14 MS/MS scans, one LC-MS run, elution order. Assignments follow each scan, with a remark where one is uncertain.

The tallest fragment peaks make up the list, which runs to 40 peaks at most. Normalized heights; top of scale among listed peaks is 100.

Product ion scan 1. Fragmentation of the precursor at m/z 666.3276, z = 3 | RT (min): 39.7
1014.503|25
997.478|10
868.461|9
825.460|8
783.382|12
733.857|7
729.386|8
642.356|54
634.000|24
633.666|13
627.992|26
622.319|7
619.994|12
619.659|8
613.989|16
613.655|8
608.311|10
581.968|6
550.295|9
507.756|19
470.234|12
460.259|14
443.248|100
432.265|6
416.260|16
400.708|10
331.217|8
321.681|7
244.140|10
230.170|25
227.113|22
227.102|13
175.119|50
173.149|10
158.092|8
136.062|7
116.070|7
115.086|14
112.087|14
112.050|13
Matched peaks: 175.119: y1+ +R; 416.260: y3+ +IQ; 642.356: y5+ +PE; 321.681: y5++; 443.248: y7++ +SR; 550.295: y9++ +VD; 331.217: b1+ +(+229.16)-T; 460.259: b2+ +E; 158.092: y1-NH3+; 868.461: y7-NH3+; 400.708: b5-H3PO4++; 1014.503: b7-H3PO4+; 507.756: b7-H3PO4++; 432.265: a2+; 633.666: parent-H3PO4+++; 227.102: PE internal; 244.140: SR internal; 470.234: SRPE internal; 112.087: imm R-NH3; 230.170: cleaved tag; 634.000: parent-H3PO4+++ 13C
Potential peptides: {"(+229.16)-TES(+79.97)RDVDSRPEIQR": 0.98}
Modifications: a TMT 6/10/11-plex tag on the N-terminus and phosphorylation on S3
Theoretical neutral mass: 1995.9578 Da

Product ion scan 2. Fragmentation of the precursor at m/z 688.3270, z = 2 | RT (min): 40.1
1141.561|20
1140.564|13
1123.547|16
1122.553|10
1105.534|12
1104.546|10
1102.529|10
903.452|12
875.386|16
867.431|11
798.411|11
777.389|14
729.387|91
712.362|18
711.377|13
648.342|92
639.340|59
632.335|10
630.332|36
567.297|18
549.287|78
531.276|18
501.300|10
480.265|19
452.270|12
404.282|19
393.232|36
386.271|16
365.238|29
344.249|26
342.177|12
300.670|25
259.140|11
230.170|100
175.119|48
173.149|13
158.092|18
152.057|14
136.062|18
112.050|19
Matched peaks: 175.119: y1+ +R; 632.335: y6+; 729.387: y7+ +P; 393.232: b1+ +(+229.16)-Y; 480.265: b2+ +S; 158.092: y1-NH3+; 259.140: y2-NH3+; 711.377: y7-H2O+; 712.362: y7-NH3+; 798.411: y8-H3PO4+; 549.287: b3-H3PO4+; 365.238: a1+; 452.270: a2+; 639.340: parent-H3PO4++; 230.170: cleaved tag
Potential peptides: {"(+229.16)-YSS(+79.97)PPASTTR": 0.99}
Modifications: a TMT 6/10/11-plex tag on the N-terminus and phosphorylation on S3
Theoretical neutral mass: 1374.6384 Da

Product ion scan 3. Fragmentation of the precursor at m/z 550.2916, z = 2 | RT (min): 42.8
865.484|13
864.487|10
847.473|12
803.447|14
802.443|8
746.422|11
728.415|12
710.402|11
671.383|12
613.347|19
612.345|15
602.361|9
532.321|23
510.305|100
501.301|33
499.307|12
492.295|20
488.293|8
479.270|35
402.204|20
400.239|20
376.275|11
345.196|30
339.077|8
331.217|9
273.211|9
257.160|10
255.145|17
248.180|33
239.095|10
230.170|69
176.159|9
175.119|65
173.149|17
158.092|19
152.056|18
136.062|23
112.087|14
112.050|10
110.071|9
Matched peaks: 175.119: y1+ +R; 602.361: y6+; 331.217: b1+ +(+229.16)-T; 158.092: y1-NH3+; 257.160: y2-NH3+; 671.383: y7-H3PO4+; 400.239: b2-H3PO4+; 499.307: b3-H3PO4+; 728.415: b6-H3PO4+; 501.301: parent-H3PO4++; 112.087: imm R-NH3; 230.170: cleaved tag
Potential peptides: {"(+229.16)-TS(+79.97)VAGTVR": 0.98}
Modifications: a TMT 6/10/11-plex tag on the N-terminus and phosphorylation on S2
Theoretical neutral mass: 1098.5637 Da

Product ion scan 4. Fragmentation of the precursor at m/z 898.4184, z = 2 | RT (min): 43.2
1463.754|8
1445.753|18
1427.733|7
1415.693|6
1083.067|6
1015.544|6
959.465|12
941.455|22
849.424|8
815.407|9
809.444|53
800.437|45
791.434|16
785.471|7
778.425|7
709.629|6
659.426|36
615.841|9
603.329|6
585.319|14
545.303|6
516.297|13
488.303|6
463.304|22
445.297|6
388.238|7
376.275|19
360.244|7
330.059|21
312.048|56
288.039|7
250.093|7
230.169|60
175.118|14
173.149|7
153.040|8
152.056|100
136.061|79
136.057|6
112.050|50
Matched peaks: 376.275: y1+ +K(+229.16); 463.304: y2+ +S; 659.426: y4+ +PV; 388.238: b2+ +(+229.16)-GT; 516.297: b3+ +Q; 603.329: b4+ +S; 445.297: y2-H2O+; 785.471: y6-H3PO4+; 585.319: b4-H2O+; 815.407: b6-H3PO4+; 360.244: a2+; 488.303: a3+; 849.424: parent-H3PO4++; 230.169: cleaved tag
Potential peptides: {"(+229.16)-GTQST(+79.97)EGS(+79.97)PVSK(+229.16)": 0.75, "(+229.16)-GTQS(+79.97)TEGS(+79.97)PVSK(+229.16)": 0.20}
The doubt is over which residue is modified.

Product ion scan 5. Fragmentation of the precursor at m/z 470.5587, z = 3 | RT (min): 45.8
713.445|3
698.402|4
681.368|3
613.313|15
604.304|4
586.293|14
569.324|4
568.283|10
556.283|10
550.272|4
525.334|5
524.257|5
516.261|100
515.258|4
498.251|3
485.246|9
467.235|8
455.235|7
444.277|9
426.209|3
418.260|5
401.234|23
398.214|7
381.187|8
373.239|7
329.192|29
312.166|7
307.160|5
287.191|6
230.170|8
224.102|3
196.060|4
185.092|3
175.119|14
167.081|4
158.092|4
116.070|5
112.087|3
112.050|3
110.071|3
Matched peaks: 175.119: y1+ +R; 329.192: y3+ +PG; 287.191: b1+ +(+229.16)-G; 401.234: b2+ +N; 516.261: b3+ +D; 613.313: b4+ +P; 158.092: y1-NH3+; 312.166: y3-NH3+; 398.214: y4-H3PO4+; 485.246: y5-H3PO4+; 586.293: y6-H3PO4+; 498.251: b3-H2O+; 373.239: a2+; 112.087: imm R-NH3; 230.170: cleaved tag
Potential peptides: {"(+229.16)-GNDPLTSS(+79.97)PGR": 0.95}
Modifications: a TMT 6/10/11-plex tag on the N-terminus and phosphorylation on S8
Theoretical neutral mass: 1408.6551 Da

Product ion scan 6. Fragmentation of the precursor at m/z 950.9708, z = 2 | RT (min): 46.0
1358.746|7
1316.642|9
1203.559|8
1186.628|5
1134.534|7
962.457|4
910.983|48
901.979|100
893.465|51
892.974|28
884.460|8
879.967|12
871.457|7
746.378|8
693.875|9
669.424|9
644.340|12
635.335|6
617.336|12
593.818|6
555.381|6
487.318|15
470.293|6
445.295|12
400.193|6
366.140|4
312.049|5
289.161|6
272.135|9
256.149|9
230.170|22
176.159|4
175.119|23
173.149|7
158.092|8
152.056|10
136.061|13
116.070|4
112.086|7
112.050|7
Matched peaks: 175.119: y1+ +R; 289.161: y2+ +N; 617.336: y5+ +TVQ; 746.378: y6+ +E; 962.457: y8+ +SE; 1134.534: y10+ +TA; 487.318: b2+ +(+229.16)-TR; 158.092: y1-NH3+; 272.135: y2-NH3+; 400.193: y3-NH3+; 1203.559: y11-H3PO4+; 1316.642: y12-H3PO4+; 470.293: b2-NH3+; 669.424: b4-H3PO4+; 1186.628: b9-H3PO4+; 593.818: b9-H3PO4++; 644.340: b10-H3PO4++; 693.875: b11-H3PO4++; 901.979: parent-H3PO4++; 112.086: imm R-NH3; 230.170: cleaved tag
Potential peptides: {"(+229.16)-TRLS(+79.97)TASEETVQNR": 0.95}
Modifications: a TMT 6/10/11-plex tag on the N-terminus and phosphorylation on S4
Theoretical neutral mass: 1899.9254 Da

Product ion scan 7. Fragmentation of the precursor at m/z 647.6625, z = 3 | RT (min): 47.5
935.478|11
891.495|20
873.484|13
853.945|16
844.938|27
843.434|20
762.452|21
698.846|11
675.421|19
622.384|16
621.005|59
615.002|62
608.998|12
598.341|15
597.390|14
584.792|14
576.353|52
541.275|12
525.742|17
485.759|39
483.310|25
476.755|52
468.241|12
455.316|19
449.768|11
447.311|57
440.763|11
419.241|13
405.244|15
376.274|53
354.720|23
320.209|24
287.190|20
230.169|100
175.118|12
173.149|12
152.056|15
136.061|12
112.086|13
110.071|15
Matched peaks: 376.274: y1+ +K(+229.16); 447.311: y2+ +A; 576.353: y3+ +E; 675.421: y4+ +V; 762.452: y5+ +S; 891.495: y6+ +E; 287.190: b1+ +(+229.16)-G; 483.310: b3+ +PV; 320.209: b4++ +R; 525.742: b7++ +S(+79.97)ED; 873.484: y6-H2O+; 622.384: b4-NH3+; 354.720: b5-H3PO4++; 419.241: b6-H3PO4++; 476.755: b7-H3PO4++; 541.275: b8-H3PO4++; 584.792: b9-H3PO4++; 698.846: b11-H3PO4++; 455.316: a3+; 615.002: parent-H3PO4+++; 112.086: imm R-NH3; 230.169: cleaved tag
Potential peptides: {"(+229.16)-GPVRS(+79.97)EDESVEAK(+229.16)": 0.99}
Modifications: a TMT 6/10/11-plex tag on the N-terminus, phosphorylation on S5 and a TMT 6/10/11-plex tag on K13
Theoretical neutral mass: 1939.9658 Da

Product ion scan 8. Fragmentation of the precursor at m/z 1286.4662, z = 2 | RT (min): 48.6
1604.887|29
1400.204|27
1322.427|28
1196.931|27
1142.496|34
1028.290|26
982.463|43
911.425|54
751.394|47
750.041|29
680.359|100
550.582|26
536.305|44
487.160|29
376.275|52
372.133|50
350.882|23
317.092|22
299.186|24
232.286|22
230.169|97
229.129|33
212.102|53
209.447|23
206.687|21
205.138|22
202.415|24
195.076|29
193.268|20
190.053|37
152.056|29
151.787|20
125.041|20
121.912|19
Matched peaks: 376.275: y1+ +K(+229.16); 536.305: y2+ +C(+57.02); 680.359: y4+ +GS; 751.394: y5+ +A; 911.425: y6+ +C(+57.02); 982.463: y7+ +A; 1142.496: y8+ +C(+57.02); 190.053: b1+ +(+42.01)-M(+15.99); 372.133: PNC(+57.02) internal; 487.160: DPNC(+57.02) internal; 230.169: cleaved tag
Potential peptides: {"(+42.01)-M(+15.99)DPNC(+57.02)SC(+57.02)S(+79.97)PVGSC(+57.02)AC(+57.02)AGSC(+57.02)K(+229.16)": 0.55, "(+42.01)-M(+15.99)DPNC(+57.02)SC(+57.02)SPVGS(+79.97)C(+57.02)AC(+57.02)AGSC(+57.02)K(+229.16)": 0.25, "(+42.01)-M(+15.99)DPNC(+57.02)S(+79.97)C(+57.02)SPVGSC(+57.02)AC(+57.02)AGSC(+57.02)K(+229.16)": 0.10}
The doubt is over which residue is modified.

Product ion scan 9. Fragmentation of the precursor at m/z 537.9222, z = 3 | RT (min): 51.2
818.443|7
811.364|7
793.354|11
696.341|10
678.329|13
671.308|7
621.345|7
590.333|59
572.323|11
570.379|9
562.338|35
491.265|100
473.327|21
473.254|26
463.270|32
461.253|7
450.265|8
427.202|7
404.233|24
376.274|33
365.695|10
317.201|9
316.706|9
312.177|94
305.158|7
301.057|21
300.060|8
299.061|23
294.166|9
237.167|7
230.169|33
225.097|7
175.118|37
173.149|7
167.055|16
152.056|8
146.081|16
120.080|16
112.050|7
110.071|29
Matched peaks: 175.118: y1+ +R; 312.177: y2+ +H; 427.202: y3+ +D; 317.201: b1+ +(+229.16)-S; 404.233: b2+ +S; 491.265: b3+ +S; 590.333: b4+ +V; 818.443: b6+ +LD; 294.166: y2-H2O+; 305.158: y5-H3PO4++; 696.341: y6-H3PO4+; 811.364: y7-H3PO4+; 473.254: b3-H2O+; 572.323: b4-H2O+; 463.270: a3+; 562.338: a4+; 110.071: imm H; 230.169: cleaved tag
Potential peptides: {"(+229.16)-SSSVLDSS(+79.97)LDHR": 0.75, "(+229.16)-SSSVLDS(+79.97)SLDHR": 0.25}
The doubt is over which residue is modified.

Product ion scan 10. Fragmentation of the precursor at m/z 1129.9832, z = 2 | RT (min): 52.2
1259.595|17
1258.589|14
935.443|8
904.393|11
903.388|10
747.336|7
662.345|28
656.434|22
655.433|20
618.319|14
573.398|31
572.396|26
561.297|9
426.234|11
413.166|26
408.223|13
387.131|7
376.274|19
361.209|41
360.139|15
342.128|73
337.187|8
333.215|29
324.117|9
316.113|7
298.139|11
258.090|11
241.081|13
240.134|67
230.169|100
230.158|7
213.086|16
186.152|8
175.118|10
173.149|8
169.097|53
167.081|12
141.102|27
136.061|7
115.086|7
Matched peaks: 175.118: y1+ +R; 561.297: y5+; 662.345: y6+ +T; 935.443: y9+ +SAD; 1258.589: y12+ +PPE; 361.209: b1+ +(+229.16)-M; 747.336: b4+ +PC(+57.02)E; 903.388: b6-H3PO4+; 333.215: a1+; 230.169: cleaved tag; 1259.595: y12+ 13C
Potential peptides: {"(+229.16)-MPC(+57.02)ESS(+79.97)PPESADTPTSTR": 0.65, "(+229.16)-MPC(+57.02)ES(+79.97)SPPESADTPTSTR": 0.25}
The doubt is over which residue is modified.

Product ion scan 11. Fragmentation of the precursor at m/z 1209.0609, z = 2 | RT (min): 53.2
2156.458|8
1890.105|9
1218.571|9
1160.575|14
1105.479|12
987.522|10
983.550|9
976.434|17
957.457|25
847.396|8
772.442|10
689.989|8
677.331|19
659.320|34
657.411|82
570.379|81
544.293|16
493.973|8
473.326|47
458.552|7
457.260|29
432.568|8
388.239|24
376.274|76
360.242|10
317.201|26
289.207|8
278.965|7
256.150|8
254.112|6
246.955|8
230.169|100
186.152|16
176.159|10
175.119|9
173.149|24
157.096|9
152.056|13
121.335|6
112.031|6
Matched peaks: 376.274: y1+ +K(+229.16); 473.326: y2+ +P; 570.379: y3+ +P; 657.411: y4+ +S; 772.442: y5+ +D; 987.522: y7+ +SQ; 317.201: b1+ +(+229.16)-S; 388.239: b2+ +A; 677.331: b5+ +SSD; 457.260: b3-H2O+; 544.293: b4-H2O+; 659.320: b5-H2O+; 847.396: b7-H3PO4+; 976.434: b8-H3PO4+; 1105.479: b9-H3PO4+; 1218.571: b10-H3PO4+; 289.207: a1+; 360.242: a2+; 230.169: cleaved tag
Potential peptides: {"(+229.16)-SASSDTS(+79.97)EELNSQDSPPK(+229.16)": 0.40, "(+229.16)-SASSDT(+79.97)SEELNSQDSPPK(+229.16)": 0.40, "(+229.16)-SAS(+79.97)SDTSEELNSQDSPPK(+229.16)": 0.10}
The doubt is over which residue is modified.

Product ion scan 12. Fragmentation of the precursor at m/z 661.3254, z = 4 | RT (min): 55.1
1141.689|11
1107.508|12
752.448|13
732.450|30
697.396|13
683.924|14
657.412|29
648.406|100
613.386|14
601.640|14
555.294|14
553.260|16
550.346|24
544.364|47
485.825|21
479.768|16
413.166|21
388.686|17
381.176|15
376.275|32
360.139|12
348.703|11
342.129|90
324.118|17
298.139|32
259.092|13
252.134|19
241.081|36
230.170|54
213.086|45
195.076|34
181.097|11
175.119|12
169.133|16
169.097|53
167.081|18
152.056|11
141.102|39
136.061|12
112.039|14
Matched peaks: 376.275: y1+ +K(+229.16); 544.364: y3+ +PA; 697.396: y8++; 259.092: b2+ +(+42.01)-SE; 360.139: b3+ +T; 613.386: y4-H3PO4+; 485.825: y5-H3PO4++; 550.346: y6-H3PO4++; 648.406: y8-H3PO4++; 683.924: y9-H3PO4++; 732.450: y10-H3PO4++; 241.081: b2-H2O+; 342.129: b3-H2O+; 413.166: b4-H2O+; 141.102: AP-CO internal; 169.097: AP internal; 298.139: PAE internal; 230.170: cleaved tag
Potential peptides: {"(+42.01)-SETAPAETAT(+79.97)PAPVEK(+229.16)S(+79.97)PAK(+229.16)": 0.80, "(+42.01)-SETAPAET(+79.97)ATPAPVEK(+229.16)S(+79.97)PAK(+229.16)": 0.20}
The doubt is over which residue is modified.

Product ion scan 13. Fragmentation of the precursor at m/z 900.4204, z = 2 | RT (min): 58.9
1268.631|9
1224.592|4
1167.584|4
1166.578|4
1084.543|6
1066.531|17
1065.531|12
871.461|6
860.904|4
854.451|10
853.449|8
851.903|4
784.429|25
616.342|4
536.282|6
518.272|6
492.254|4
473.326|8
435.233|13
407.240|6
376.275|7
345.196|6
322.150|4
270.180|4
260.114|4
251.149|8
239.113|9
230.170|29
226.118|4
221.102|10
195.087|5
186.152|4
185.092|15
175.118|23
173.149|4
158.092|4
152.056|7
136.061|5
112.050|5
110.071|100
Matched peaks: 175.118: y1+ +R; 616.342: y5+; 784.429: y7+ +PA; 185.092: b2+ +(+42.01)-AA; 435.233: b4+ +LH; 536.282: b5+ +T; 158.092: y1-NH3+; 853.449: y8-H3PO4+; 1065.531: y10-H3PO4+; 1166.578: y11-H3PO4+; 518.272: b5-H2O+; 270.180: a3+; 407.240: a4+; 221.102: HT-H2O internal; 239.113: HT internal; 251.149: LH internal; 110.071: imm H; 1167.584: y11-H3PO4+ 13C
Potential peptides: {"(+42.01)-AALHTTPDS(+79.97)PAAQLER": 0.65, "(+42.01)-AALHTT(+79.97)PDSPAAQLER": 0.35}
The doubt is over which residue is modified.

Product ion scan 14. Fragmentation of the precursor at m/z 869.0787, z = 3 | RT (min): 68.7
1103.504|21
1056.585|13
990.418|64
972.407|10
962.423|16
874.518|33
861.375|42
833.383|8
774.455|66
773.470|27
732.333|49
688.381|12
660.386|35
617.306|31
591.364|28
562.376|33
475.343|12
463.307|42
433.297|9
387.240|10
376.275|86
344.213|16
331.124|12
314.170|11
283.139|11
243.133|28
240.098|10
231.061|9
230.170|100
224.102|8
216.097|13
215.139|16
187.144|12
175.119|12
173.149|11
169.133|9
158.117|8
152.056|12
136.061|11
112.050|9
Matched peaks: 376.275: y1+ +K(+229.16); 463.307: y2+ +S; 591.364: y3+ +Q; 344.213: b1+ +(+229.16)-N; 617.306: b4+ +SAD; 732.333: b5+ +D; 861.375: b6+ +E; 990.418: b7+ +E; 1103.504: b8+ +L; 660.386: y4-H3PO4+; 773.470: y5-H3PO4+; 387.240: y5-H3PO4++; 874.518: y6-H3PO4+; 972.407: b7-H2O+; 833.383: a6+; 962.423: a7+; 187.144: LT-CO internal; 215.139: LT internal; 216.097: TN internal; 231.061: DD internal; 243.133: EL internal; 331.124: TND internal; 230.170: cleaved tag
Potential peptides: {"(+229.16)-NSADDEELTNDSLTLS(+79.97)QSK(+229.16)": 0.99}
Modifications: a TMT 6/10/11-plex tag on the N-terminus, phosphorylation on S16 and a TMT 6/10/11-plex tag on K19
Theoretical neutral mass: 2604.2209 Da

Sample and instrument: Species of origin: Homo sapiens. Digestion of the proteins employed trypsin. The mass spectrometer was Q Exactive.